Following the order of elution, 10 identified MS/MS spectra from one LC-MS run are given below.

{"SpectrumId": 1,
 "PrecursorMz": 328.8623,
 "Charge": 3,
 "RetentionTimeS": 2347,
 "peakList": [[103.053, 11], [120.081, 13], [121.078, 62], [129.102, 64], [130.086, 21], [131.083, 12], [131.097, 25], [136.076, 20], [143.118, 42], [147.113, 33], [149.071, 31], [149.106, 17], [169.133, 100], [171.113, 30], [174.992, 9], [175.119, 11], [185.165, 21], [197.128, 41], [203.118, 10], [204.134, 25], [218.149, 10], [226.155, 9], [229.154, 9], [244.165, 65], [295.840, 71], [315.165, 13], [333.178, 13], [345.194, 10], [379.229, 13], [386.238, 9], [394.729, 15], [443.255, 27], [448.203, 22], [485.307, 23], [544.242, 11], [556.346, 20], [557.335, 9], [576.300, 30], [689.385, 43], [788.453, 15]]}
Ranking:
1. VPVIKDEGK [very strong]
Annotation: y1 = 147.113, y2 = 204.134, y3 = 333.178, y4 = 448.203, y5 = 576.300, y6 = 689.385, y6^2 = 345.194, y7 = 788.453, y7^2 = 394.729, y8^2 = 443.255, y8^3 = 295.840, b2 = 197.128, y1-18 = 129.102, y1-17 = 130.086, y3-18 = 315.165, a2 = 169.133

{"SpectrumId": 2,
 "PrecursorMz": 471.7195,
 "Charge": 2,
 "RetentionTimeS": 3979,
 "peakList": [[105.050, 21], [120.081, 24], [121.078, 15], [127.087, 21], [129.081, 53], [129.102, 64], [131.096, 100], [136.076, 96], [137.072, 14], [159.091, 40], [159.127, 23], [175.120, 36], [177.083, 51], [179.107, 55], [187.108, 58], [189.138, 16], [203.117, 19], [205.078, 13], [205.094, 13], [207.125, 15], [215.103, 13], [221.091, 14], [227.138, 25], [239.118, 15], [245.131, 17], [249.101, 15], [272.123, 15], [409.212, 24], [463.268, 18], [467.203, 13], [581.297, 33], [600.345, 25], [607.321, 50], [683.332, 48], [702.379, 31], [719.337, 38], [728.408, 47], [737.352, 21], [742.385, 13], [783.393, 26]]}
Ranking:
1. YGDPTFSR [strong]
Annotation: y1 = 175.120, y3 = 409.212, y5 = 607.321, b2 = 221.091, imm. F = 120.081, imm. Y = 136.076

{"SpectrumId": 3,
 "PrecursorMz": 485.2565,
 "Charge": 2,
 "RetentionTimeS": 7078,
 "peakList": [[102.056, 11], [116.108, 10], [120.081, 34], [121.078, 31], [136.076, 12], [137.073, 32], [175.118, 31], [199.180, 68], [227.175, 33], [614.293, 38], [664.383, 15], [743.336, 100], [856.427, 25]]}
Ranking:
1. LLEFYER [very strong]
Annotation: y1 = 175.118, y4 = 614.293, y5 = 743.336, y6 = 856.427, b2 = 227.175, a2 = 199.180, imm. E = 102.056, imm. F = 120.081, imm. Y = 136.076

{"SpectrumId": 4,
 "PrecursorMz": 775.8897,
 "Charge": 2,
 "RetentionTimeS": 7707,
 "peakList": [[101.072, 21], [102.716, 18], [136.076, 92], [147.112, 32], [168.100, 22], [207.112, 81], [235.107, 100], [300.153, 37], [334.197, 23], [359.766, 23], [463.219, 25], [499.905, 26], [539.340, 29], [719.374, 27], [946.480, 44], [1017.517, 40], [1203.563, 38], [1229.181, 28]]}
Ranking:
1. AYLDAAVQDEISQK [strong]
Annotation: y1 = 147.112, y8 = 946.480, y9 = 1017.517, b2 = 235.107, b4 = 463.219, a2 = 207.112, int(LDA) = 300.153, imm. Q = 101.072, imm. Y = 136.076

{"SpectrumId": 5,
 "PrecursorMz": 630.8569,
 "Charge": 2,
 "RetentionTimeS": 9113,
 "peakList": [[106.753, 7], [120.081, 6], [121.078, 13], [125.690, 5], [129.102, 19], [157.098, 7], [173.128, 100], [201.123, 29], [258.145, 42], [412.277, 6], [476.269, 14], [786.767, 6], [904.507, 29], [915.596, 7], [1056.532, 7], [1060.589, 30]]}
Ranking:
1. SLGVSDLLTEVK [strong]
Annotation: y4 = 476.269, y8 = 904.507, y10 = 1060.589, b2 = 201.123, b3 = 258.145, y1-18 = 129.102, a2 = 173.128, int(GV) = 157.098

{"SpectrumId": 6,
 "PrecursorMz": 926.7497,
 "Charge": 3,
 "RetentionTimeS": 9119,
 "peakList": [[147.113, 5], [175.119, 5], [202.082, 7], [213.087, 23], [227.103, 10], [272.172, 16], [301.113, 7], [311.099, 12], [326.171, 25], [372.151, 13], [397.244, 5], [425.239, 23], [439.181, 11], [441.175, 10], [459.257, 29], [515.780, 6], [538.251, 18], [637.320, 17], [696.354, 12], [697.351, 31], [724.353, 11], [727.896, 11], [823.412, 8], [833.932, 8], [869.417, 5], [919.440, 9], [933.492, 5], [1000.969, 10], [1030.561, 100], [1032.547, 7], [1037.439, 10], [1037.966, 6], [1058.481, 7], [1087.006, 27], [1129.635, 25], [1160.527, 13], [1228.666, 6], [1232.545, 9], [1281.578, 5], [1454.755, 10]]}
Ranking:
1. [Acetyl]-ASNGSFGDYTATNLDREEYWPSQK [strong]
Annotation: y1 = 147.113, y4 = 459.257, y15^2 = 919.440, y16^2 = 1000.969, y17^2 = 1058.481, y18^2 = 1087.006, y19^2 = 1160.527, y21^2 = 1232.545, b4 = 372.151, b5-18 = 441.175

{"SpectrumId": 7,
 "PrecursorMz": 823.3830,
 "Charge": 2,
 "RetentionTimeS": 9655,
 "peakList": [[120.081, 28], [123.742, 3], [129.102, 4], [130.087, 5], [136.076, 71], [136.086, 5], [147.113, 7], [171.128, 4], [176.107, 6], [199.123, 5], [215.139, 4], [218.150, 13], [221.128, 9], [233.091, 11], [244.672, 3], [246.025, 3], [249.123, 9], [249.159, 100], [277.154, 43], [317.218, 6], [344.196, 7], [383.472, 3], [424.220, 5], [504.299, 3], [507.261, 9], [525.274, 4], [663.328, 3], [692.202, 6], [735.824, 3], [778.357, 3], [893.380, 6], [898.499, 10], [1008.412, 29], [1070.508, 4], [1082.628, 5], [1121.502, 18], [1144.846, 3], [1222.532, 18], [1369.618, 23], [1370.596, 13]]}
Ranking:
1. YIFTIDDDC[Carbamidomethyl]WVAK [very strong]
Annotation: y1 = 147.113, y2 = 218.150, y3 = 317.218, y5 = 663.328, y6 = 778.357, y7 = 893.380, y8 = 1008.412, y9 = 1121.502, y10 = 1222.532, y11 = 1369.618, b2 = 277.154, b3 = 424.220, b4 = 525.274, y1-18 = 129.102, y1-17 = 130.087, b4-18 = 507.261, a2 = 249.159, int(TI) = 215.139, int(FT-28) = 221.128, int(FT) = 249.123, imm. F = 120.081, imm. Y = 136.076

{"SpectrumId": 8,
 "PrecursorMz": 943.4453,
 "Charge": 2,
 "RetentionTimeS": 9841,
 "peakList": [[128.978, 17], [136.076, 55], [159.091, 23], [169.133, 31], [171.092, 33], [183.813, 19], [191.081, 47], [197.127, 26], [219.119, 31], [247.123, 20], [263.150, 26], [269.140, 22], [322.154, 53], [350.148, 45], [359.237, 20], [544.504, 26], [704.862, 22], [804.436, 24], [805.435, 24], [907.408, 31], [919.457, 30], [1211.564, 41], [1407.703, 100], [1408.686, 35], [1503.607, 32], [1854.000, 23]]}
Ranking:
1. YWEPVYEDSMNLIAR [strong]
Annotation: y3 = 359.237, y7 = 804.436, y8 = 919.457, y10 = 1211.564, b2 = 350.148, a2 = 322.154, int(PV-28) = 169.133, int(PV) = 197.127, imm. Y = 136.076, imm. W = 159.091, y7 M+1 = 805.435

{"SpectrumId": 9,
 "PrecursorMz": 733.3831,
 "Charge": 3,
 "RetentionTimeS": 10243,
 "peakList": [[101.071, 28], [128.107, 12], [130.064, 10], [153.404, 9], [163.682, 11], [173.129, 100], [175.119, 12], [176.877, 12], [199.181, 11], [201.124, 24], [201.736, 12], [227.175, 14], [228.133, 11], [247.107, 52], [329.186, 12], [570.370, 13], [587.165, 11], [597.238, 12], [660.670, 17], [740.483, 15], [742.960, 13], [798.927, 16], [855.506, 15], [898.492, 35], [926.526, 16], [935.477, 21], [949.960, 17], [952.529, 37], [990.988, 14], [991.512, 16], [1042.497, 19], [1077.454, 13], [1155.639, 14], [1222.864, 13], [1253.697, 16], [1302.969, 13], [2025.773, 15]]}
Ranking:
1. SIQSDAEDVVDLADGLGLRPK [strong]
Annotation: y5 = 570.370, y7 = 740.483, y8 = 855.506, y9 = 926.526, y12 = 1253.697, y15^2 = 798.927, y18^2 = 935.477, b2 = 201.124, b3 = 329.186, y19-17^2 = 990.988, a2 = 173.129, int(GLG) = 228.133, imm. Q = 101.071

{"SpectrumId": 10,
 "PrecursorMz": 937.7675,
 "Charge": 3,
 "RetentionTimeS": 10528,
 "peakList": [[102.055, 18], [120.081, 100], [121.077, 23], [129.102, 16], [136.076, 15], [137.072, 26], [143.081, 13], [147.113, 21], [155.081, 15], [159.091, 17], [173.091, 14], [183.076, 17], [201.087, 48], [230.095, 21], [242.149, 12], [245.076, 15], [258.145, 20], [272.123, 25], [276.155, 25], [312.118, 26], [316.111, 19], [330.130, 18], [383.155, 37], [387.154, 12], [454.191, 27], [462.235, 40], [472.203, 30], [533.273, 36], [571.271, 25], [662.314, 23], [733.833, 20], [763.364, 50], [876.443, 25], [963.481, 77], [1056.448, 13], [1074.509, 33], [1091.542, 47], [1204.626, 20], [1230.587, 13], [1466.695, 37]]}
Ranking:
1. EAEAAVDETSAAAEDFLQSLTEAWEK [very strong]
Annotation: y1 = 147.113, y2 = 276.155, y3 = 462.235, y4 = 533.273, y5 = 662.314, y6 = 763.364, y7 = 876.443, y8 = 963.481, y9 = 1091.542, y10 = 1204.626, b2 = 201.087, b3 = 330.130, b5 = 472.203, b6 = 571.271, y1-18 = 129.102, y2-18 = 258.145, y9-17 = 1074.509, b2-18 = 183.076, b3-18 = 312.118, b4-18 = 383.155, b5-18 = 454.191, b11-18 = 1056.448, a1 = 102.055, a2 = 173.091, int(AA) = 143.081, int(LQ) = 242.149, int(DE) = 245.076, int(AEA) = 272.123, int(AAED) = 387.154, imm. F = 120.081, imm. W = 159.091

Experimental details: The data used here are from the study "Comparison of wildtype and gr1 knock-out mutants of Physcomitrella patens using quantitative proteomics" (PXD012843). The sample originates from Physcomitrium patens. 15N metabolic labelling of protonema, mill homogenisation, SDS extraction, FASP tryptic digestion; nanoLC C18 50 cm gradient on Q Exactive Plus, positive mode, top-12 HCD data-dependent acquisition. Conditions of this sample: material: protonema; treatment: low light; mixed genotypes: wild type background (plastid roGFP2 sensor line) and gr1 knockout. The protein sample was treated with trypsin for digestion. Fragmentation: HCD.